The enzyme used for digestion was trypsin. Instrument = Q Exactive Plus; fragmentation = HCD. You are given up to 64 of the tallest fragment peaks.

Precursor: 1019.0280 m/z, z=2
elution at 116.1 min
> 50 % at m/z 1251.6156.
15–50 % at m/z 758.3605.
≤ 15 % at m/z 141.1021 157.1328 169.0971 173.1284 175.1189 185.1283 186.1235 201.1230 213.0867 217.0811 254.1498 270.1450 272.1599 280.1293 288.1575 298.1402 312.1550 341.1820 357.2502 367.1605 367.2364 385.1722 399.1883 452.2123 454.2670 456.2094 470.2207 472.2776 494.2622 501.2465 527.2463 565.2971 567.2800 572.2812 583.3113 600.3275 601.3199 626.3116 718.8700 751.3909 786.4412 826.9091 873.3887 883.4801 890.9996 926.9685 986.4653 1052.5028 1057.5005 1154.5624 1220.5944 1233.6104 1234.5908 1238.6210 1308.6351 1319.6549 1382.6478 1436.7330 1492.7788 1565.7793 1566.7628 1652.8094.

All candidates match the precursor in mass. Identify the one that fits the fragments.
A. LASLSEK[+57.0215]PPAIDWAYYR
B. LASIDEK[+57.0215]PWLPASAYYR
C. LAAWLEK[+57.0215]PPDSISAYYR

Answer A: LASLSEK[+57.0215]PPAIDWAYYR.

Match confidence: fairly confident, 90%
Fragment annotation: 141.10 = internal PA-CO | 157.13 = a_2 | 169.10 = internal PA | 173.13 = internal SL-CO | 175.12 = y_1 | 185.13 = b_2 | 201.12 = internal SL | 217.08 = internal SE | 254.15 = b_3-H2O | 270.15 = internal SLS-H2O | 272.16 = b_3 | 288.16 = internal SLS | 367.24 = b_4-H2O | 454.27 = b_5-H2O | 472.28 = b_5 | 494.26 = internal PPAID | 501.25 = y_3 | 572.28 = y_4 | 583.31 = b_6-H2O | 601.32 = b_6 | 626.31 = y_10++ | 718.87 = y_11++ | 758.36 = y_5 | 786.44 = b_7 | 826.91 = y_13++ | 873.39 = y_6 | 883.48 = b_8 | 926.97 = y_15++ | 986.47 = y_7 | 1057.50 = y_8 | 1154.56 = y_9 | 1233.61 = y_10-H2O | 1234.59 = y_10-NH3 | 1251.62 = y_10 | 1436.73 = y_11 | 1565.78 = y_12 | 1652.81 = y_13